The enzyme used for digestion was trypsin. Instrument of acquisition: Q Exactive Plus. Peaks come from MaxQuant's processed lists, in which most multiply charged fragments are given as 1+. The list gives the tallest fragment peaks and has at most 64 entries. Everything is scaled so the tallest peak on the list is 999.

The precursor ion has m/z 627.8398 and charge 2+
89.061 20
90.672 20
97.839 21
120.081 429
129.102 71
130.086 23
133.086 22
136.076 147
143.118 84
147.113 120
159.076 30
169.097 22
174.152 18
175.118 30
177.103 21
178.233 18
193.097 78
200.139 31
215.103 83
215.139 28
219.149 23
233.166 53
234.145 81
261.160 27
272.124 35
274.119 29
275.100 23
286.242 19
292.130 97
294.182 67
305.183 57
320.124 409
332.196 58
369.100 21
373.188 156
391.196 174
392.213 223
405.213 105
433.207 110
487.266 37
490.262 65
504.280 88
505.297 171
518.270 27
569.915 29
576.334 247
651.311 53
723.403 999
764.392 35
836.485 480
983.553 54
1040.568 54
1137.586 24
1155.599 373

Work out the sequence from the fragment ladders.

Precursor (2+) at m/z 627.8398: neutral mass 1253.665 Da.

The y ladder begins at 19.018 (water plus a proton) and is read from the C-terminus:
y1 147.113: +128.095 = K
y2 234.145: +87.032 = S
y3 305.183: +71.038 = A
y4 392.213: +87.030 = S
y5 505.297: +113.084 = L/I
y6 576.334: +71.037 = A
y7 723.403: +147.069 = F
y8 836.485: +113.082 = L/I
y9 983.553: +147.068 = F
y10 1040.568: +57.015 = G
y11 1155.599: +115.031 = a mass that would fit D
What is left from the last y ion to MH+: 99.07 = V

The b-ion series, read from the N-terminus, with a start of 1.007 (one proton):
b2 215.103: +214.096 = possibly D + V
b3 272.124: +57.021 = G

So far the sequence reads V{115.031}GFLFALSASK, with masses in place of the unread parts. L = Leu or Ile.

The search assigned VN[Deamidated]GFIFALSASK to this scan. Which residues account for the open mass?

The gap of 115.031 is N[Deamidated], calculated 115.027.
Total: 1253.666 Da calculated, 1253.665 Da from the precursor.

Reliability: very high
Explained peaks:
120.081: imm(F)
129.102: y1-H2O
130.086: y1-NH3
147.113: y1
159.076: int SA
215.103: b2
233.166: int FI-CO
234.145: y2
261.160: int FI
272.124: b3
305.183: y3
320.124: int N[Deamidated]GF
332.196: int IFA
392.213: y4
433.207: int N[Deamidated]GFI
505.297: y5
576.334: y6
723.403: y7
836.485: y8
983.553: y9
1040.568: y10
1137.586: y11-H2O
1155.599: y11